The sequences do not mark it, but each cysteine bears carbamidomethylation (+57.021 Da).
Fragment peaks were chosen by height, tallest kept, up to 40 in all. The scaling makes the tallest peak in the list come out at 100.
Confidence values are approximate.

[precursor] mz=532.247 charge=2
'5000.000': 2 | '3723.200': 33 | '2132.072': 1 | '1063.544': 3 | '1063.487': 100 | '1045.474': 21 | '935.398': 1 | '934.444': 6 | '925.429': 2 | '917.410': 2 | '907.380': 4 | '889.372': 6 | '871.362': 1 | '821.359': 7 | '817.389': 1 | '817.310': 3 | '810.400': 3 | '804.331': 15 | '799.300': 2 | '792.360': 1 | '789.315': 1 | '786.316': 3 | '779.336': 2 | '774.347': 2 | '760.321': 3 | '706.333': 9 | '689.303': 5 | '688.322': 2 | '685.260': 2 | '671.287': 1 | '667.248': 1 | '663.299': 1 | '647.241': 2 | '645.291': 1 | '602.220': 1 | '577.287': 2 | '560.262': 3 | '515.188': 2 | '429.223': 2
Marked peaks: y4 at 577.287; y5 +E at 706.333; y6 +D at 821.359; y7 +I at 934.444; b6 at 774.347; b7 +D at 889.372; y3-NH3 at 429.223; y4-NH3 at 560.262; y5-H2O at 688.322; y5-NH3 at 689.303; y6-NH3 at 804.331; y7-NH3 at 917.410; b7-H2O at 871.362; p at 1063.487
Putative IDs:
#1 EIDEMRDR (prob. 0.99)
Modifications: none
Chemical formula: C41H70N14O17S
Explained intensity: 62%
Bonds covered: 6 of 7
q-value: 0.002
Residues the ladder does not order: M5-R6

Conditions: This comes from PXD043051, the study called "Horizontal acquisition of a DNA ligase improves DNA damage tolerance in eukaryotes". Species sampled: Adineta vaga. Sample details: material: whole animal soluble protein extract. Digestion of the proteins employed trypsin. Spectrometer: timsTOF Pro.